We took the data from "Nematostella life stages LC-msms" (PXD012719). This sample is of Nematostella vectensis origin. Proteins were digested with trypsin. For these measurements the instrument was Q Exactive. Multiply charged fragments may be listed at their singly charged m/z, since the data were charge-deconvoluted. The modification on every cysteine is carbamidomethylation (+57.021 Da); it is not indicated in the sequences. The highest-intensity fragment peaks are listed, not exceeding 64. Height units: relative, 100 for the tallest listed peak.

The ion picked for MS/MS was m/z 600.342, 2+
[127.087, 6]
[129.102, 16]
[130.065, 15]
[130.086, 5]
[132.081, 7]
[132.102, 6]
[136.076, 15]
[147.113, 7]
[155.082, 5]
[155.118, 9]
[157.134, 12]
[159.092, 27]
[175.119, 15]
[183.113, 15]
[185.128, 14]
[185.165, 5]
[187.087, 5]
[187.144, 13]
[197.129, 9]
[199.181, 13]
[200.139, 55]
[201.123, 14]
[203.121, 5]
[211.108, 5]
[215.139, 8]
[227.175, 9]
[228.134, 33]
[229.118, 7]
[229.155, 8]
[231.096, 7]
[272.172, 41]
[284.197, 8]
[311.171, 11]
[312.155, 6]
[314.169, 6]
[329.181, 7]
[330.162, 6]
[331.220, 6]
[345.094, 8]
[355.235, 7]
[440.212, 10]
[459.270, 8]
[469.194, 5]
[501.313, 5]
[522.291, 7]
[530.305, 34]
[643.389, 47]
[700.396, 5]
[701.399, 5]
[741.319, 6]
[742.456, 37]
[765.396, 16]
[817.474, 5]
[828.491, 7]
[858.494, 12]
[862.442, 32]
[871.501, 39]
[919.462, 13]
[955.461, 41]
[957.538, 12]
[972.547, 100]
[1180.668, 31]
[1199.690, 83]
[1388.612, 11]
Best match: NLTEVIANLGR
Reliability: 99%
Calculated monoisotopic mass: 1198.6670 Da
Explained intensity: 40%
Cleavages seen: 7 of 10
Peak annotations:
| m/z | ion |
|---|---|
| 175.12 | y1 |
| 200.14 | a2 |
| 211.11 | b2-NH3 |
| 228.13 | b2 |
| 284.20 | int. VIA |
| 311.17 | b3-H2O |
| 312.16 | b3-NH3 |
| 329.18 | b3 |
| 440.21 | b4-H2O |
| 459.27 | y4 |
| 530.31 | y5 |
| 643.39 | y6 |
| 742.46 | y7 |
| 871.50 | y8 |
| 972.55 | y9 |